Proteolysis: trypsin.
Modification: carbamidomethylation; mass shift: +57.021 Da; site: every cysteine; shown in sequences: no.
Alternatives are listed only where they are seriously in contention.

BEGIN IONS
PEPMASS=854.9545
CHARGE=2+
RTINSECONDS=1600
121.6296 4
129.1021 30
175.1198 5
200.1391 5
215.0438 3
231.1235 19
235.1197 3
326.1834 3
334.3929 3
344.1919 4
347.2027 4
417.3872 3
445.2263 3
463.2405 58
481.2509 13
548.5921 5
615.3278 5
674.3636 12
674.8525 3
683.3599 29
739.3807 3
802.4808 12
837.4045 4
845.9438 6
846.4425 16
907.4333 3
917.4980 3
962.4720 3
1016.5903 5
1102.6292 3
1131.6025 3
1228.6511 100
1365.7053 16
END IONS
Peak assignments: 175.12 = y1 +R, 347.20 = y3 +AT, 802.48 = y7, 917.50 = y8 +D, 1016.59 = y9 +V, 1131.60 = y10 +D, 1228.65 = y11 +P, 1365.71 = y12 +H, 683.36 = y12^2, 344.19 = b4, 481.25 = b5 +H, 907.43 = b9, 674.36 = y12-H2O^2, 674.85 = y12-NH3^2, 326.18 = b4-H2O, 463.24 = b5-H2O, 845.94 = precursor-H2O^2, 846.44 = precursor-NH3^2, 200.14 = int AK, 235.12 = int HP
Best match: GSAKHPDVDKVVEATR
Estimated confidence: secure, 99%
Next best: none
PTMs: none
Calculated monoisotopic mass: 1707.8904 Da
Intensity explained: 78%
Backbone bonds with an ion: 8 of 15
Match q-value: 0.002
Observed mass: 1707.894 Da